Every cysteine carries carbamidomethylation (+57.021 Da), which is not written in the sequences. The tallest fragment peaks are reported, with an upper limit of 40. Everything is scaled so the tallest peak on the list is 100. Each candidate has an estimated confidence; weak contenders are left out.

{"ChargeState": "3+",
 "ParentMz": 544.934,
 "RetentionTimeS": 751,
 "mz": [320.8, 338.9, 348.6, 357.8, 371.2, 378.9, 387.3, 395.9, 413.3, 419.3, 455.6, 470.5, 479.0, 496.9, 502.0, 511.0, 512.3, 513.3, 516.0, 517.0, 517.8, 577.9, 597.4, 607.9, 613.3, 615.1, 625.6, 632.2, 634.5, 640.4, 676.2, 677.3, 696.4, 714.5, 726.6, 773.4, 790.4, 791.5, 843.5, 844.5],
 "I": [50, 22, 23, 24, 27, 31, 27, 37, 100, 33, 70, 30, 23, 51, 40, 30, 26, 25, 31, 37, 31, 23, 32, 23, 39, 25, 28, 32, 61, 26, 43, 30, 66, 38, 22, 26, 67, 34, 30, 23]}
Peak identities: y6++ at 338.9, b6++ at 357.8, b3 at 371.2, y7++ at 395.9, y4 at 419.3, y9++ at 511.0, b10++ at 607.9, b5 at 613.3, y11++ at 632.2, y6 at 676.2, y12++ or b6-H2O at 696.4, b6 at 714.5, y7 at 790.4, y7 isotope at 791.5, b7 at 843.5
Matches:
1) KIENQTENQENSAK (0.98)
Modifications: none | Calculated mass: 1631.7751 Da | Matched intensity: 38% | Cleavages seen: 6 of 13 | Protein match: Large ribosomal subunit protein uL23 (rplW, Q601L3) | Species: Mesomycoplasma hyopneumoniae | Order taken from the database: K1-E3, N4-Q5, Q9-E10, N11-K14

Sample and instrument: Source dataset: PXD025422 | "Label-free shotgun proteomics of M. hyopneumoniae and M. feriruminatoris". Species in the dataset: Mesomycoplasma hyopneumoniae 232 and Mycoplasma feriruminatoris. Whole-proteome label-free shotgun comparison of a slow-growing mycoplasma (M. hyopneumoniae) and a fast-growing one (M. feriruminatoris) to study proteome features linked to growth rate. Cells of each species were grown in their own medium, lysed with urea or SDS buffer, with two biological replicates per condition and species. Experimental condition: strain: 232; material: cells; medium: Hayflick medium without glucose with 0.5% sodium pyruvate; time: 48 h growth. For digestion, trypsin was used. Setup: LTQ Orbitrap Velos, CID. MS2 resolution: low (0.5 m/z tolerance).